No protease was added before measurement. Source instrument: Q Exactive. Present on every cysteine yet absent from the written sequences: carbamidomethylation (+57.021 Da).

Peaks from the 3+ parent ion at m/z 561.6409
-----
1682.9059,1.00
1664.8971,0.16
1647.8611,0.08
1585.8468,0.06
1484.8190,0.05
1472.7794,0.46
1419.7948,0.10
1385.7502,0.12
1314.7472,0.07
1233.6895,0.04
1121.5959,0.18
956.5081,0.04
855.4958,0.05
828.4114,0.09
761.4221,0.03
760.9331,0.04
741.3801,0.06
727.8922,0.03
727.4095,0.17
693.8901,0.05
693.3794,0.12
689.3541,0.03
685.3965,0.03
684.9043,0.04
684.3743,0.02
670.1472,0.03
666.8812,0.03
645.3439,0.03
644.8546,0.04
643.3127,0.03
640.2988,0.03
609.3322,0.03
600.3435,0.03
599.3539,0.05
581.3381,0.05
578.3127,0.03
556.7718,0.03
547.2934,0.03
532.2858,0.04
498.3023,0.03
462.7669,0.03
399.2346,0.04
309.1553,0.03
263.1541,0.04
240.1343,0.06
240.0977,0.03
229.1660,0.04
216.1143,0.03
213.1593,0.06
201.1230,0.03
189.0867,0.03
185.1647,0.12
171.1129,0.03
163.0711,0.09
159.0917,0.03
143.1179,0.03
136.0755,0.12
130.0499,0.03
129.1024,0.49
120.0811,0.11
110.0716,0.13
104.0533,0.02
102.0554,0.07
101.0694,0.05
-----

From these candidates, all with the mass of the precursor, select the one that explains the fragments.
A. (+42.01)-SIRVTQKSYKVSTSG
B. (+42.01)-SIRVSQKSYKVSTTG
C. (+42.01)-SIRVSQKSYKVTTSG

A

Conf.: confident, 99%
Annotated peaks:
1682.9059	precursor
727.4095	b6
136.0755	Imm-Y
1419.7948	b12
163.0711	y2
828.4114	y8
102.0554	a1
1314.7472	b11-H2O
741.3801	y7
599.3539	b5
101.0694	Imm-Q
581.3381	b5-H2O
855.4958	b7
956.5081	y9
1233.6895	b10
399.2346	b3
760.9331	b13(2+)
498.3023	b4
666.8812	b11(2+)
130.0499	b1
578.3127	y6
462.7669	b8-H2O(2+)